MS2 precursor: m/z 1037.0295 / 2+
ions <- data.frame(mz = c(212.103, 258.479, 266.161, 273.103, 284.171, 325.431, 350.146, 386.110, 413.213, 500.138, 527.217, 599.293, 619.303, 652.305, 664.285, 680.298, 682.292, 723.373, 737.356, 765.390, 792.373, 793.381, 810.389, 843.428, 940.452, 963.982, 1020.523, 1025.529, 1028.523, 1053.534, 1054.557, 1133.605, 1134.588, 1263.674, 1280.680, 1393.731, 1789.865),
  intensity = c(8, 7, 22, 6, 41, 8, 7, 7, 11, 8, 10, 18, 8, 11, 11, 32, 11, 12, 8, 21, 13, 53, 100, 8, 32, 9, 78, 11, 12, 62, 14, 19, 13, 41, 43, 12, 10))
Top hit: unknown
Precursor neutral mass: 2072.044 Da

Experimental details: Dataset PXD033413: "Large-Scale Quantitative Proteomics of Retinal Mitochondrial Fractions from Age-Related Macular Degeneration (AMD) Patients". The sample is from Homo sapiens. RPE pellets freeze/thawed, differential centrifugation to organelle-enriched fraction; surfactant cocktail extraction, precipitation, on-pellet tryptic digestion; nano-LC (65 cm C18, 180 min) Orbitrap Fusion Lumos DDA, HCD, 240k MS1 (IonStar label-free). Protein cleavage by trypsin. Spectrometer: Orbitrap Fusion Lumos.